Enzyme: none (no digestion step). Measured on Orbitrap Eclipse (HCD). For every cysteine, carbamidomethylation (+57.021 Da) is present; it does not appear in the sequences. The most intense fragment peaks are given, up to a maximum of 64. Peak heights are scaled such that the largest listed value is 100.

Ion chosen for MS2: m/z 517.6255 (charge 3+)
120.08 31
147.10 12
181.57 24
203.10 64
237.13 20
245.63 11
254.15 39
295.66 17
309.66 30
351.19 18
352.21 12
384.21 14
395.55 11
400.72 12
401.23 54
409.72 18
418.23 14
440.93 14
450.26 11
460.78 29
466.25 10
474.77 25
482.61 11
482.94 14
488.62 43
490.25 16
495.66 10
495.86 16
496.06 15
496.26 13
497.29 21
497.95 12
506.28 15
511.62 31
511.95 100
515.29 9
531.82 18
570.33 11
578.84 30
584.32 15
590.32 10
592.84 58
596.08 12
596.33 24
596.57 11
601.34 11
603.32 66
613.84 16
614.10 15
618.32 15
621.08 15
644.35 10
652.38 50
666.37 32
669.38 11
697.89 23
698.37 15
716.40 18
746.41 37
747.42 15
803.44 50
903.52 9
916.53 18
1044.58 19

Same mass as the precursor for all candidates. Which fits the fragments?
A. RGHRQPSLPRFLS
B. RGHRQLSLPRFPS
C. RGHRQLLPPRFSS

Answer: B, RGHRQLSLPRFPS.

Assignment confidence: almost certain
Identified fragments: 120.08: imm. F | 203.10: y2 | 245.63: b4-NH3++ | 254.15: b4++ | 309.66: b5-NH3++ | 351.19: b3 | 409.72: b7-NH3++ | 418.23: b7++ | 450.26: y8-NH3++ | 474.77: b8++ | 490.25: b4-NH3 | 506.28: y4 | 511.62: p-H2O+++ | 511.95: p-NH3+++ | 592.84: b10-NH3++ | 603.32: y5 | 618.32: b5-NH3 | 666.37: b11-NH3++ | 669.38: y11++ | 697.89: y12++ | 716.40: y6 | 803.44: y7 | 916.53: y8 | 1044.58: y9